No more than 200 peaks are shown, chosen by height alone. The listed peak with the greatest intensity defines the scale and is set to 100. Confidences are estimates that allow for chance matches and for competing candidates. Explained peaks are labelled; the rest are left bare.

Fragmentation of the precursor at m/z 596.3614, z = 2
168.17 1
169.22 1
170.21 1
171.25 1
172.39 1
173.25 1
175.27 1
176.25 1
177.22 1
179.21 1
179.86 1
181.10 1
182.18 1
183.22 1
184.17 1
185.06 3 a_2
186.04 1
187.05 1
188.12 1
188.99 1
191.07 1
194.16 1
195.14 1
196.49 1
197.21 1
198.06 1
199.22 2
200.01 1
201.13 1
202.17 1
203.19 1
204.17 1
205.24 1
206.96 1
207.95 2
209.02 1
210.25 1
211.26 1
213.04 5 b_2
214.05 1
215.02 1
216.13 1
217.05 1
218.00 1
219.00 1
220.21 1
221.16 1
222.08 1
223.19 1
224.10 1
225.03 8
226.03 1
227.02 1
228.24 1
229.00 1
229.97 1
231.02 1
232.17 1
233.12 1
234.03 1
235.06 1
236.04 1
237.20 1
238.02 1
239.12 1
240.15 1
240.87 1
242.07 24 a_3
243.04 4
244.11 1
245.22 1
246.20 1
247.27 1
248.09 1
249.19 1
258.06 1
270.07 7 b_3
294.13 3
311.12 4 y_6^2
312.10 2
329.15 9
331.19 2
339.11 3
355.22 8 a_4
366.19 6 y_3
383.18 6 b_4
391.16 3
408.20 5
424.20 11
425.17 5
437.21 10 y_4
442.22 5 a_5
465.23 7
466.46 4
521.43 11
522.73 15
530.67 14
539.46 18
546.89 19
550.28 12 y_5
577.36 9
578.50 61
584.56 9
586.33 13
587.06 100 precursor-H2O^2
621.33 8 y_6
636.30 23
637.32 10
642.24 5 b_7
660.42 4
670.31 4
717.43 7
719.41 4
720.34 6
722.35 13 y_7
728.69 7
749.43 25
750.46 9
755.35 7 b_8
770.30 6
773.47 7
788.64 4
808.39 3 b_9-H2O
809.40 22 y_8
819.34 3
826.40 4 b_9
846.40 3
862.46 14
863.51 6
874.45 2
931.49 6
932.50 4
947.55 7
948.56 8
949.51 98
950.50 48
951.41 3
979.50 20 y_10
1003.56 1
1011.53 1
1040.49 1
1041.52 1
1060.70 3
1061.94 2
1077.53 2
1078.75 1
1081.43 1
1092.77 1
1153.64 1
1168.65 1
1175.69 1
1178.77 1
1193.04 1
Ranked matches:
* IVGLSTALANAR(+6) (0.99)
Monoisotopic mass: 1190.7078 Da
Precursor mass error: +0.3 ppm
Explained intensity: 31%
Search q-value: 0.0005
Source protein: Activating signal cointegrator 1 complex subunit 3 (ASCC3, Q8N3C0)
Residues: 1486-1497
Organism: Homo sapiens
Residues whose order the peaks leave open: I1-V2, N10-R12

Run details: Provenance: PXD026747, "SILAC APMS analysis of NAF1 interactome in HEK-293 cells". Organism(s): Homo sapiens. Proteins were cut into peptides with trypsin. The peptides were measured on LTQ Orbitrap Elite. Expect fragment mass errors of up to 0.5 m/z.